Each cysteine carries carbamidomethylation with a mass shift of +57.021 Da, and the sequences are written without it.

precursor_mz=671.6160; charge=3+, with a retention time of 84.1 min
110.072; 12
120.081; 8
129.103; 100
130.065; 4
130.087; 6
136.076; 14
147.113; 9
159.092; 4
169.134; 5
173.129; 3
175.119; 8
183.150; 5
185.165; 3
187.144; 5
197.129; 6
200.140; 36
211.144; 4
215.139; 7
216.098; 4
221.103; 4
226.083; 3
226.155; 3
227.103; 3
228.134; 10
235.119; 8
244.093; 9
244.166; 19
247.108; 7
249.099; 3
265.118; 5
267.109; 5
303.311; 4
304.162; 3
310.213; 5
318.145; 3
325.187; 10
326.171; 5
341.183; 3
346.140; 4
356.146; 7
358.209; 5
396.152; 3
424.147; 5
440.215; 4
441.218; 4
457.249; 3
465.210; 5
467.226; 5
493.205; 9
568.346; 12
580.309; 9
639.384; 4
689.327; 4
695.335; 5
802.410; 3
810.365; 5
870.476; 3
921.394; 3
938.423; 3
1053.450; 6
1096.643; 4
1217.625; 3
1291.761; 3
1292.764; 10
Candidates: {"WNGNEDMIDQDDLYER": "high, 90%"}
Molecular formula: C84H121N23O33S; Calculated mass: 2011.8218 Da; Error: +2.2 ppm; Backbone bonds with an ion: 8 of 15; Source protein: Prenylcysteine oxidase 1 (Pcyox1, Q9CQF9); Location: 485-500; Precursor neutral mass: 2011.826 Da; Residues whose order the peaks leave open: W1-I8
What each peak is: 136.08 immonium Y; 159.09 immonium W; 175.12 y(1); 304.16 y(2); 467.23 y(3); 580.31 y(4); 695.34 y(5); 810.37 y(6); 921.39 y(7)-NH3; 938.42 y(7); 1053.45 y(8)

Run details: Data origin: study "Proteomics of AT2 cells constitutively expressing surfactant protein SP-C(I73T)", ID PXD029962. The sample analysed here came from Mus musculus. The sample: strain: C57BL/6J; material: isolated lung alveolar type 2 cells; genotype: wild type (WT/CreERT). Proteins were proteolysed with trypsin. Note that the data were acquired on Q Exactive HF with HCD fragmentation.